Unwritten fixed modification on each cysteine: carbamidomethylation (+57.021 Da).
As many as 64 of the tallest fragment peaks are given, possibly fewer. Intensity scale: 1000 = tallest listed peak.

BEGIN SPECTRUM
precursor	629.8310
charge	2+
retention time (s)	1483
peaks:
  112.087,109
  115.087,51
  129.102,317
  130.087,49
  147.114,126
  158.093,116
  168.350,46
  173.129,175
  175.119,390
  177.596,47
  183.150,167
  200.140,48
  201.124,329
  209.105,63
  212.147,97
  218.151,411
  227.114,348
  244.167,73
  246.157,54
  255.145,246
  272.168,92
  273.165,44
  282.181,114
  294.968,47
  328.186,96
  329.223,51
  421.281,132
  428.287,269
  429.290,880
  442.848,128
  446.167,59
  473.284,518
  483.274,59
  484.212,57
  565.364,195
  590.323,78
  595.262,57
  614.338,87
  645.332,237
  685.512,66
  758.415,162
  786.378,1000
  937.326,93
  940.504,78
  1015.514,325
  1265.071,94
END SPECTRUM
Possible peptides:
  SREQIGDLNAR: 99%
PTMs: none | Formula: C50H87N19O19 | Calculated mass: 1257.6426 Da | Explained intensity: 40% | Measured neutral mass: 1257.647 Da
Assigned peaks: 112.087 Imm-R-NH3; 158.093 y1-NH3; 175.119 y1; 227.114 b2-NH3; 246.157 y2; 473.284 y4; 484.212 b4-NH3; 645.332 y6; 758.415 y7; 786.378 b7; 1015.514 y9

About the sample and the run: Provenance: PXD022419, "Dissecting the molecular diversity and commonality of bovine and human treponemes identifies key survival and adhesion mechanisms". Conditions of this sample: material: cell pellet. The proteins had been digested by trypsin. Instrument: Q Exactive.